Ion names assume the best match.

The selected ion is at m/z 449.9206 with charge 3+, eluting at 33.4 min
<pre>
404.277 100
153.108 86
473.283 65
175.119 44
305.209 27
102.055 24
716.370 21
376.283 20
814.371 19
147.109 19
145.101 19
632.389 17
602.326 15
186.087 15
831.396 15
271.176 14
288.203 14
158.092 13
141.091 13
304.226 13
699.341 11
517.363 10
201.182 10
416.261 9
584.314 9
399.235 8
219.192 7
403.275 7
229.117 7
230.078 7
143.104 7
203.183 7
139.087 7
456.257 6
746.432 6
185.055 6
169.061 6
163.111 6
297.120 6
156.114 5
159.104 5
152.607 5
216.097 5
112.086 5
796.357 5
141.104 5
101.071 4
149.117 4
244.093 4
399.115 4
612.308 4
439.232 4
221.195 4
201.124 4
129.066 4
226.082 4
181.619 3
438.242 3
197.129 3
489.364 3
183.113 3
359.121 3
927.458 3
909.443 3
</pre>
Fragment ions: 175.119 = y1 +R, 288.203 = y2 +L, 416.261 = y3 +Q, 473.283 = y4 +G, 602.326 = y5 +E, 716.370 = y6 +N, 831.396 = y7 +D, 404.277 = b1 +(+304.21)-V, 517.363 = b2 +L, 632.389 = b3 +D, 746.432 = b4 +N, 158.092 = y1-NH3, 271.176 = y2-NH3, 399.235 = y3-NH3, 456.257 = y4-NH3, 584.314 = y5-H2O, 699.341 = y6-NH3, 814.371 = y7-NH3, 927.458 = y8-NH3, 376.283 = a1, 186.087 = internal GQ, 201.124 = internal LD-CO, 216.097 = internal NE-CO, 226.082 = internal NE-H2O, 229.117 = internal LD, 230.078 = internal DN, 244.093 = internal NE, 359.121 = internal DNE, 101.071 = imm Q, 102.055 = imm E, 112.086 = imm R-NH3
Sequence: (+304.21)-VLDNEGQLR (confident, 99%)
Formula: C50[13C]7H98N17[15N]O19 | Calculated monoisotopic mass: 1346.7461 Da | Error: -4.5 ppm | Explained intensity: 62% | Precursor neutral mass: 1346.740 Da

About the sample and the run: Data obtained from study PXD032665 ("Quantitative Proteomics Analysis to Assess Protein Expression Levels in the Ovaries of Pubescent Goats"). Taxonomy: Capra hircus. Conditions of this sample: strain: Anhui white goat; material: ovary; itraq mix: prepubertal and pubertal ovaries. The sample was digested using trypsin. What were the spectra measured on? Q Exactive HF.